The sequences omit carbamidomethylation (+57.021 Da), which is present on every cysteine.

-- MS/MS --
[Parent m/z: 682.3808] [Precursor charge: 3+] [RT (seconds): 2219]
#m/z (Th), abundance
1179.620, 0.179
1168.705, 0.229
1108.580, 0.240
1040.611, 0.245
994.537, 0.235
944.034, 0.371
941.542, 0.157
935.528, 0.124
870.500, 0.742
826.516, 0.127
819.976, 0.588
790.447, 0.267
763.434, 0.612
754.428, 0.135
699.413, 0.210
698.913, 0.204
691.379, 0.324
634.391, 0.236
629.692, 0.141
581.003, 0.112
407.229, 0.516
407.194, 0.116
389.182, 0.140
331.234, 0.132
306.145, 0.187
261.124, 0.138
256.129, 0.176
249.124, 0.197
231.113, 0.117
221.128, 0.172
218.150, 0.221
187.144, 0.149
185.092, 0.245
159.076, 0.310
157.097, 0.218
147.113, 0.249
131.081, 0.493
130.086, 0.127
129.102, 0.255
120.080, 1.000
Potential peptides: {"SAFTLEEVKVDRPELIAK": "very strong, 99%"}
Modified residues: none
Calculated mass: 2044.1205 Da
Error: +0.1 ppm
Matched intensity: 74%
Measured neutral mass: 2044.121 Da
Interpreted peaks: 147.113 [y1], 218.150 [y2], 331.234 [y3], 826.516 [y7], 941.542 [y8], 1040.611 [y9], 1168.705 [y10], 634.391 [y11²⁺], 698.913 [y12²⁺], 763.434 [y13²⁺], 819.976 [y14²⁺], 870.500 [y15²⁺], 944.034 [y16²⁺], 629.692 [y16³⁺], 159.076 [b2], 306.145 [b3], 407.194 [b4], 129.102 [y1-H2O], 130.086 [y1-NH3], 754.428 [y13-H2O²⁺], 935.528 [y16-NH3²⁺], 389.182 [b4-H2O], 131.081 [a2], 221.128 [int FT-CO], 231.113 [int FT-H2O], 249.124 [int FT], 120.080 [immonium F], 699.413 [y12²⁺ 13C]
Likely interfering peptide: SPANGFVGNLPYK, charge 2, m/z 682.35; its peaks: 185.092 [b2], 256.129 [b3], 407.229 [y3], 691.379 [y6], 790.447 [y7], 994.537 [y9], 1108.580 [y10], 1179.620 [y11]

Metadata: Taxon: Prevotella intermedia ATCC 25611 = DSM 20706. Anaerobic culture 24 h; membrane, vesicle and culture fluid fractions; partial TFMS deglycosylation; SDS-PAGE into 12 gel segments, in-gel trypsin digestion; nanoLC-MS/MS on Orbitrap Fusion Lumos with FAIMS (-25/-45 V), HCD and targeted CID. The sample: strain: ATCC 25611; medium: brain-heart infusion and tryptic soy broth with hemin, vitamin K and cysteine; time: 24 h growth. Enzymatic digestion was performed using trypsin. Recorded on Orbitrap Fusion Lumos.